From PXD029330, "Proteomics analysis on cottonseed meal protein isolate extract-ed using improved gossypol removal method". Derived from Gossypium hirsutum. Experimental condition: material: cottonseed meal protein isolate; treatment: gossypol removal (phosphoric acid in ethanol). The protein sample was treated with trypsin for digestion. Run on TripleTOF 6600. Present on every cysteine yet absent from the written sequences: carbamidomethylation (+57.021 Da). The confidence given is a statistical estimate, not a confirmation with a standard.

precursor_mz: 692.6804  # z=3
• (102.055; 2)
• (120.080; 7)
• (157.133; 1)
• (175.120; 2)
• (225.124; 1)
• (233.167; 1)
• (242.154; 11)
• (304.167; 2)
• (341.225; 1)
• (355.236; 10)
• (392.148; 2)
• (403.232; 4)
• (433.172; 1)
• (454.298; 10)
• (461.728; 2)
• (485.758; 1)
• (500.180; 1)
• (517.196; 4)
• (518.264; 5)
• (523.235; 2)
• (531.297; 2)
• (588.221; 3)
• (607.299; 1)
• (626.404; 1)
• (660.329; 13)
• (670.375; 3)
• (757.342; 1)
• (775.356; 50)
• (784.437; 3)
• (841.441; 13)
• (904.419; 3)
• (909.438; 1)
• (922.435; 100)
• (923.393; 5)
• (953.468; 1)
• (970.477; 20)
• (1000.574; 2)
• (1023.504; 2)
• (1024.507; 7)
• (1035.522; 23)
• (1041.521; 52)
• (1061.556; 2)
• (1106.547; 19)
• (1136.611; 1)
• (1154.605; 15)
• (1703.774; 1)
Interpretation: IQIVSENGEAIFDEQVER (prob. 99%)
Mods: none | Share of listed intensity explained: 92% | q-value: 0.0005 | Neutral mass: 2075.019 Da
Fragment ions: 102.055 -> Imm-E, 120.080 -> Imm-F, 175.120 -> y1, 225.124 -> b2-NH3, 242.154 -> b2, 304.167 -> y2, 355.236 -> b3, 392.148 -> int(FDE), 403.232 -> y3, 454.298 -> b4, 518.264 -> y8 2+, 531.297 -> y4, 660.329 -> y5, 670.375 -> b6, 757.342 -> y6-H2O, 775.356 -> y6, 841.441 -> b8, 904.419 -> y7-H2O, 909.438 -> y16-NH3 2+, 922.435 -> y7, 953.468 -> b9-NH3, 970.477 -> b9, 1023.504 -> b10-H2O, 1024.507 -> b10-NH3, 1035.522 -> y8, 1041.521 -> b10, 1106.547 -> y9, 1136.611 -> b11-H2O, 1154.605 -> b11, 1703.774 -> y15-H2O